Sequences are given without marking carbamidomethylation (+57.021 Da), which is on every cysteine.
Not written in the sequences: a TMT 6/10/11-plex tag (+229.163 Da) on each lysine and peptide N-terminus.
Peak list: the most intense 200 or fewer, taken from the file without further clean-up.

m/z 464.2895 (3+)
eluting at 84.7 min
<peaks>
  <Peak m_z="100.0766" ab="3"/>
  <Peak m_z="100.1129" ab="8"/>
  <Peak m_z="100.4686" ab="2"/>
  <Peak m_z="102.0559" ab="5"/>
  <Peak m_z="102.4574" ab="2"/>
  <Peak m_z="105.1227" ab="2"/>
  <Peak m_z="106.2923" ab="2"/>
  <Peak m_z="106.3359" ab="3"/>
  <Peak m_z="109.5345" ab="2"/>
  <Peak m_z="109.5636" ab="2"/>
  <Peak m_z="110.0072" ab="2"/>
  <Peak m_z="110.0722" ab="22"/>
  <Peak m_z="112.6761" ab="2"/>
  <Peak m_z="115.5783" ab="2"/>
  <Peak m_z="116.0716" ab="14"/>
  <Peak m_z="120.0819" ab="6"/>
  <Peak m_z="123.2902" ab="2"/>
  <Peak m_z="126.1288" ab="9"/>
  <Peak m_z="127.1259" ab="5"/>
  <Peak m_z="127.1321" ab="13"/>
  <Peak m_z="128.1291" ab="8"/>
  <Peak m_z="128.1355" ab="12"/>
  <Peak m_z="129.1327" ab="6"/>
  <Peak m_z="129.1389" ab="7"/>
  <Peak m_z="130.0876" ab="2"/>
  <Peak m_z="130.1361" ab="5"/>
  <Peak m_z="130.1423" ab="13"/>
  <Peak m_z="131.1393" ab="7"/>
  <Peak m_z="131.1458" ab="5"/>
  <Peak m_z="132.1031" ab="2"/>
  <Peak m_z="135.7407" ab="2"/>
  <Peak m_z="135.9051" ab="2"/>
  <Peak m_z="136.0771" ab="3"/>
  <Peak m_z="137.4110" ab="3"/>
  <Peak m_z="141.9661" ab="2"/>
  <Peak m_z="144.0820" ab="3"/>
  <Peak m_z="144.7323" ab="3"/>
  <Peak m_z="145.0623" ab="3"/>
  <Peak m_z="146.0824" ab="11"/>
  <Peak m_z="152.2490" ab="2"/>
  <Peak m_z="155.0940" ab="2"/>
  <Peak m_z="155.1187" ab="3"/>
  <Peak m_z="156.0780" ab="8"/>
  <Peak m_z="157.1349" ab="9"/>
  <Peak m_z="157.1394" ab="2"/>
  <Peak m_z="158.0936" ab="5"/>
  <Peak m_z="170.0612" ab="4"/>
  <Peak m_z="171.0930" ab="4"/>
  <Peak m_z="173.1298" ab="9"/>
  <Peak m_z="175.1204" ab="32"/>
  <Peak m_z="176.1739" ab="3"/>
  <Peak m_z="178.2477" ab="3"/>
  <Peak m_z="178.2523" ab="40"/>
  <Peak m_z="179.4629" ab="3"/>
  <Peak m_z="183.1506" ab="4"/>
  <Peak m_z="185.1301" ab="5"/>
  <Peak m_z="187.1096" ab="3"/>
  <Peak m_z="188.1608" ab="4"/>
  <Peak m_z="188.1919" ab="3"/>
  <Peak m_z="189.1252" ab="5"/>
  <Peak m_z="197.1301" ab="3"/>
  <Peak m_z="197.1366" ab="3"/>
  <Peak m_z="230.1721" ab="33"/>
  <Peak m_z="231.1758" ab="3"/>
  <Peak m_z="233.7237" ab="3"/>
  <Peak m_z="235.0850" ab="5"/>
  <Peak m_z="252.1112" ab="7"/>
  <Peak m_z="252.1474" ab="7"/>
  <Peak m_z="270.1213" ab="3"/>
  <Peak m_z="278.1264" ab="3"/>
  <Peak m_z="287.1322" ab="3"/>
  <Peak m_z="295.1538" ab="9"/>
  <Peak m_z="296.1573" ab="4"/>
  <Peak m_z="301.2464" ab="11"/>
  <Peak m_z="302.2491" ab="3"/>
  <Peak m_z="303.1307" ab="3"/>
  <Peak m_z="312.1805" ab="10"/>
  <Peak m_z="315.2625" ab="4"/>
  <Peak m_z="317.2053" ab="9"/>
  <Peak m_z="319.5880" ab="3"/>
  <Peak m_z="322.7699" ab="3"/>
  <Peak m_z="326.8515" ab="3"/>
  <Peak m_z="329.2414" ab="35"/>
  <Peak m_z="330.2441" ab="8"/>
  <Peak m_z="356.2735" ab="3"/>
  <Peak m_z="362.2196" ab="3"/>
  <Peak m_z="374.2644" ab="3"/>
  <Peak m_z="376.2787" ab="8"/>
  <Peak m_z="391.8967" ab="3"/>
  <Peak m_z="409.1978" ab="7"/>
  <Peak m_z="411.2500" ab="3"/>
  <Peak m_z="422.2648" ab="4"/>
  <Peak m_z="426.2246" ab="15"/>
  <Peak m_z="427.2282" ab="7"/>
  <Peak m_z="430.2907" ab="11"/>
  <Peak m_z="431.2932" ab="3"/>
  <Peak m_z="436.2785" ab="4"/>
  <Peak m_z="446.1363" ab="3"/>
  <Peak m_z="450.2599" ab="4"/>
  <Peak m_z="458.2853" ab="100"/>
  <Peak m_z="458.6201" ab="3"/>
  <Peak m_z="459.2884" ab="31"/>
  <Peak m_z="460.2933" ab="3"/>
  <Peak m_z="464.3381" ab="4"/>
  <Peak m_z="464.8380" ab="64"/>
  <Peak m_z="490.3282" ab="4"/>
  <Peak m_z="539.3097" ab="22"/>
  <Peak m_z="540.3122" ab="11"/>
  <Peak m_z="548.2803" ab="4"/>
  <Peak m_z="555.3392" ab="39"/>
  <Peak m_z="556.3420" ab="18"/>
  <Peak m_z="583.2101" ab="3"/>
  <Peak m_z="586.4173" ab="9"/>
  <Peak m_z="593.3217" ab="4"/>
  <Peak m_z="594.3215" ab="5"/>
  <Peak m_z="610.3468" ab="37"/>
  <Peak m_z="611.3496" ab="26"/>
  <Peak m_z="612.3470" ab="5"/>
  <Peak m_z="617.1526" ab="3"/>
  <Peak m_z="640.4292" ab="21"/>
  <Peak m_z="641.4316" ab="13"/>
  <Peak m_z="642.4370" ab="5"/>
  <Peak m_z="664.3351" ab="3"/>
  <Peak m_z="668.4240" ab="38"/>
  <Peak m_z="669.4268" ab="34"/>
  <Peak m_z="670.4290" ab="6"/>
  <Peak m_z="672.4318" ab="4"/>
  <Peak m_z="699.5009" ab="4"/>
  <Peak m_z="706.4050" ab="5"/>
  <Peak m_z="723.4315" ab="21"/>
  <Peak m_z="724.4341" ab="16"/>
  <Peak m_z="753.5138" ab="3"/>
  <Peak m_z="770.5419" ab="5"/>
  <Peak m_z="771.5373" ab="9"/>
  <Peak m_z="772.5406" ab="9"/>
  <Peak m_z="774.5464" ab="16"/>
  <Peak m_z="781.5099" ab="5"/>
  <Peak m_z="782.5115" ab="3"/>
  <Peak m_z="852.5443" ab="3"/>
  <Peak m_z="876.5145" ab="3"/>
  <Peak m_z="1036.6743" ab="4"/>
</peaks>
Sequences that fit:
1. VEPLLALNHR: 99%
Mods: only the fixed ones; Formula: C60[13C]4H108N17[15N]O16; Precursor error: +12.3 ppm; Share of listed intensity explained: 61%; Bond coverage: 9 of 9; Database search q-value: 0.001; Protein match: Spore photoproduct lyase (Dhaf_3628, B8FQV8); Residues: 175-184; Order taken from the database: none
Marked peaks: 102.0559: immonium E, 110.0722: immonium H, 126.1288: tag reporter, 127.1259: tag reporter, 127.1321: tag reporter, 128.1291: tag reporter, 128.1355: tag reporter, 129.1327: tag reporter, 129.1389: tag reporter, 130.1361: tag reporter, 130.1423: tag reporter, 131.1393: tag reporter, 131.1458: tag reporter, 157.1349: internal LA-CO, 158.0936: y1-NH3, 175.1204: y1, 185.1301: internal LA, 230.1721: intact tag, 231.1758: intact tag 13C, 252.1112: internal NH, 295.1538: y2-NH3, 296.1573: y2-NH3 13C, 301.2464: a1, 302.2491: a1 13C, 312.1805: y2, 329.2414: b1, 330.2441: b1 13C, 362.2196: y6 2+, 409.1978: y3-NH3, 426.2246: y3, 427.2282: y3 13C, 430.2907: a2, 431.2932: a2 13C, 458.2853: b2, 459.2884: b2 13C, 460.2933: b2 13C2, 539.3097: y4, 540.3122: y4 13C, 555.3392: b3, 556.3420: b3 13C, 593.3217: y5-NH3, 610.3468: y5, 611.3496: y5 13C, 640.4292: a4, 641.4316: a4 13C, 642.4370: a4 13C2, 668.4240: b4, 706.4050: y6-NH3, 723.4315: y6, 724.4341: y6 13C, 753.5138: a5, 781.5099: b5, 782.5115: b5 13C, 852.5443: b6

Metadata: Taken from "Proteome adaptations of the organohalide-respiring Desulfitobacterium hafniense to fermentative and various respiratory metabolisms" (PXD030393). Sample species: Desulfitobacterium hafniense DCB-2. Sample conditions: strain: DCB-2; material: cells; extract: OFF-Gel peptide fraction; fraction: 10. Cleaved with trypsin. How were the spectra acquired? On Orbitrap Fusion Lumos, using HCD.